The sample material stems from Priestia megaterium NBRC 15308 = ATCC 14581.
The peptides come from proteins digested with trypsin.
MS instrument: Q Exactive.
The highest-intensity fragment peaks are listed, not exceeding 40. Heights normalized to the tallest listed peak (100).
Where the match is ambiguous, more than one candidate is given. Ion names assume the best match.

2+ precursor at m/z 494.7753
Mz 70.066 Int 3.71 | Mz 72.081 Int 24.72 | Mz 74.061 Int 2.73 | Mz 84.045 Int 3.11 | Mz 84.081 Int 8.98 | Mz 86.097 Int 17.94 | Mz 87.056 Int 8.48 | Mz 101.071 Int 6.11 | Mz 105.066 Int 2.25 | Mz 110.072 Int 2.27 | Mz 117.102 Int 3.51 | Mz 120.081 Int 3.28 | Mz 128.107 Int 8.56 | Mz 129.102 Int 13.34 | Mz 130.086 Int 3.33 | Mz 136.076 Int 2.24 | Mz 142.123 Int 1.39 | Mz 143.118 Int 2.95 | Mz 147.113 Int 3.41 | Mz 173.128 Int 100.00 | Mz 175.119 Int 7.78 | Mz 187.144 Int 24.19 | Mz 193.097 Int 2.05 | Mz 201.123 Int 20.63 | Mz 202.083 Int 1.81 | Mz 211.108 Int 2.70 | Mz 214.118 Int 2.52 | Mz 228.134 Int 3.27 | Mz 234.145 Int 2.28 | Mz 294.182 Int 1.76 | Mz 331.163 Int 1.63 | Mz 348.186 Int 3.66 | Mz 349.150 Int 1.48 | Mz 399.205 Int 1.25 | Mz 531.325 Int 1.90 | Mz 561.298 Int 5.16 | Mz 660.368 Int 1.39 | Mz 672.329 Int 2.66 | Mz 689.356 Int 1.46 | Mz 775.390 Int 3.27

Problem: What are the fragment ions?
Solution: 147.113 (y(1) +K); 234.145 (y(2) +S); 348.186 (y(3) +N); 561.298 (y(5) +NV); 689.356 (y(6) +Q); 201.123 (b(2) +SI); 129.102 (y(1)-H2O); 130.086 (y(1)-NH3); 331.163 (y(3)-NH3); 672.329 (y(6)-NH3); 173.128 (a(2)); 202.083 (int NS); 214.118 (int NV); 228.134 (int VQ); 72.081 (imm V); 84.045 (imm Q-NH3); 84.081 (imm K-NH3); 86.097 (imm L/I); 87.056 (imm N); 101.071 (imm Q)

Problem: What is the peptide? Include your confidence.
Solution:
  SIVQNVNSK (0.99)